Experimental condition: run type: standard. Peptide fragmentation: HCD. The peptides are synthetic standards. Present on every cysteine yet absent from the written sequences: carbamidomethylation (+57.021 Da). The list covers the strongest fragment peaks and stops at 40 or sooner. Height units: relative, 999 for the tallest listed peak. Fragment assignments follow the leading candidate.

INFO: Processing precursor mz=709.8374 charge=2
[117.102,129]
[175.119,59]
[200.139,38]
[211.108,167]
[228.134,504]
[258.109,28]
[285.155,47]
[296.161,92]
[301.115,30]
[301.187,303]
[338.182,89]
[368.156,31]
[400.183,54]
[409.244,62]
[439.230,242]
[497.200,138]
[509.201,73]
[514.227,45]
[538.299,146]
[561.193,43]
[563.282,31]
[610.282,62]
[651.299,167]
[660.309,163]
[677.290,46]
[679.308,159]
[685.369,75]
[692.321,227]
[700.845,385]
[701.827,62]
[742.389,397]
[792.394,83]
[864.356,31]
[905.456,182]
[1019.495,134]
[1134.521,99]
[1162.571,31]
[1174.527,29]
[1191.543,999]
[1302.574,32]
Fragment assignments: y1 at 175.119, a2 at 200.139, b2-NH3 at 211.108, b2 at 228.134, b3 at 285.155, internal QGD at 301.115, y2 at 338.182, b4 at 400.183, y3 at 439.230, b5-NH3 at 497.200, b5 at 514.227, y4 at 538.299, y11-H2O²⁺ at 651.299, y11²⁺ at 660.309, b6 at 677.290, y5 at 685.369, y6 at 742.389, b8-NH3 at 864.356, y7 at 905.456, y8 at 1019.495, y9 at 1134.521, y10-NH3 at 1174.527, y10 at 1191.543, y11-NH3 at 1302.574
Likeliest peptide: VQGDNYGFVTYR (0.99)
Formula: C64H91N17O20 | Monoisotopic mass: 1417.6626 Da | Precursor error: -1.7 ppm | Bond coverage: 11 of 11 | Order not fixed by the main ion series: none
Probably mixed in: QQQELLGLDCSK (2+, m/z 709.85): y4 at 509.201, y6 at 679.308, y7 at 792.394, y10 at 1162.571